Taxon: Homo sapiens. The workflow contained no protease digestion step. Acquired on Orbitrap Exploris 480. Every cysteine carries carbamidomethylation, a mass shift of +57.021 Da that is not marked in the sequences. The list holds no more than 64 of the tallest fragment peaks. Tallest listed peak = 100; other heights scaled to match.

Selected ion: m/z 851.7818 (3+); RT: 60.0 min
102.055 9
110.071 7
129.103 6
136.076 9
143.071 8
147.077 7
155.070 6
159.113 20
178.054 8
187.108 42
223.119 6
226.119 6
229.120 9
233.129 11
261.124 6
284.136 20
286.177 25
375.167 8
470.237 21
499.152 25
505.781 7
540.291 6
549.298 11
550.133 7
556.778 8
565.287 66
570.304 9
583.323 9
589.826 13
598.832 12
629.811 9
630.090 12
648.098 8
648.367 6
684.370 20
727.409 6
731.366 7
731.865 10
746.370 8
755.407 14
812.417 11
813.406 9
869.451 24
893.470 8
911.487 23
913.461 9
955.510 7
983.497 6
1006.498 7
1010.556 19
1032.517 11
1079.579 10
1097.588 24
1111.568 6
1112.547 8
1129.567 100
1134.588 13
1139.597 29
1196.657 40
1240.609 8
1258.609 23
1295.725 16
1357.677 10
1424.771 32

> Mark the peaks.
y1: 147.077
y2: 284.136
y4: 470.237
y5: 583.323
y6: 684.370
y7: 755.407
y8: 869.451
y9: 1032.517
y10: 1129.567
y10 2+: 565.287
y11: 1258.609
y11 2+: 629.811
y12: 1357.677
y21 2+: 1134.588
b2: 187.108
b3: 286.177
b11: 1097.588
b11 2+: 549.298
b12: 1196.657
b12 2+: 598.832
b13: 1295.725
b13 2+: 648.367
b14: 1424.771
y10-NH3: 1112.547
y10-NH3 2+: 556.778
y11-H2O: 1240.609
b11-H2O: 1079.579
b11-H2O 2+: 540.291
b12-H2O 2+: 589.826
a2: 159.113
internal-VE: 229.120
internal-PY-CO: 233.129
internal-PY: 261.124
internal-PYN: 375.167
immonium E: 102.055
immonium H: 110.071
immonium Y: 136.076

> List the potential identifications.
SVVPSPKVSDTVVEPYNATLSVHQ
Probability: 99%

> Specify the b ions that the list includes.
b2, b3, b11, b12, b13 and b14.

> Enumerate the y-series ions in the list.
y1, y2, y4, y5, y6, y7, y8, y9, y10, y11, y12 and y21.